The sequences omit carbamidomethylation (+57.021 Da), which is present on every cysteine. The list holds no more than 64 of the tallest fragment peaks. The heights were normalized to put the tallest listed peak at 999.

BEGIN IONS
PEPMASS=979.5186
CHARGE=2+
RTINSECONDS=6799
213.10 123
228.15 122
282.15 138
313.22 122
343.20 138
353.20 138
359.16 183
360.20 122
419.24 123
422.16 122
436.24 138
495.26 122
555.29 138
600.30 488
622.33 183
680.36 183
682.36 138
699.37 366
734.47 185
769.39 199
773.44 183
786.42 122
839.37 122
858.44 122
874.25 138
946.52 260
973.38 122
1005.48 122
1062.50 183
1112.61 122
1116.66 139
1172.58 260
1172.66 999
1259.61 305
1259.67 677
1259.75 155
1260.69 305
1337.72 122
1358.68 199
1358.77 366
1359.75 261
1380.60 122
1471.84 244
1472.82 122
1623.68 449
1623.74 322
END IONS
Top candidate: GATEQLVSPEPDLFVVTR (confidence 90%)
Modifications: none; Molecular formula: C87H140N22O29; Calculated monoisotopic mass: 1957.0157 Da; Mass error: +3.6 ppm; Cleavages seen: 7 of 17; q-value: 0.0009; From protein: Phosphatase 1B (D915_008880, A0A4E0R4Y3); Taxon: Fasciola hepatica; Neutral mass: 1957.023 Da
Assigned peaks:
y10	1172.66
y11	1259.67
b6	600.30
b7	699.37
y8	946.52
y13	1471.84
b8-NH3	769.39
y6	734.47
b4	359.16
b7-NH3	682.36

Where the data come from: The sample under study is from Fasciola hepatica. Recorded for this sample: material: extracellular vesicles from excretory-secretory products; time: adult stage, 5 h culture; extract: gravity flow dialysis isolation. Proteolysis: trypsin.